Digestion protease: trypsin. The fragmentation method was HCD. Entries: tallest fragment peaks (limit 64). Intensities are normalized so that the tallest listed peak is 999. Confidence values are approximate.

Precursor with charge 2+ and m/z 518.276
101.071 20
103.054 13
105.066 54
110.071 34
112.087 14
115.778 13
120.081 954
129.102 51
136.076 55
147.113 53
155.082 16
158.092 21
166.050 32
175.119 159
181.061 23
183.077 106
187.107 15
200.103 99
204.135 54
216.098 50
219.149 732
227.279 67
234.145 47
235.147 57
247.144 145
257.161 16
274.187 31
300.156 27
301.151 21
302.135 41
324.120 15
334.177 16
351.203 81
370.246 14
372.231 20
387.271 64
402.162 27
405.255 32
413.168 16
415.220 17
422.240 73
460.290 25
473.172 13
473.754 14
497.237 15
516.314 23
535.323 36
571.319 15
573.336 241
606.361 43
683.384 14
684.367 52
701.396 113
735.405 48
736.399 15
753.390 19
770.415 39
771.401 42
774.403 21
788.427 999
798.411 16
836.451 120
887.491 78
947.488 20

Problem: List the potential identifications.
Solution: AQTEALAFGK - 99%

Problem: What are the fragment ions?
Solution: immonium Q at 101.071, immonium F at 120.081, y(1)-H2O at 129.102, y(1) at 147.113, b(2)-NH3 at 183.077, y(2)-NH3 at 187.107, b(2) at 200.103, y(2) at 204.135, b(3) at 301.151, internal-TEA at 302.135, y(3)-NH3 at 334.177, y(3) at 351.203, b(4)-NH3 at 413.168, internal-TEAL at 415.220, y(4) at 422.240, y(9)-H2O++ at 473.754, y(5) at 535.323, y(6) at 606.361, y(7) at 735.405, y(8) at 836.451, y(9)-NH3 at 947.488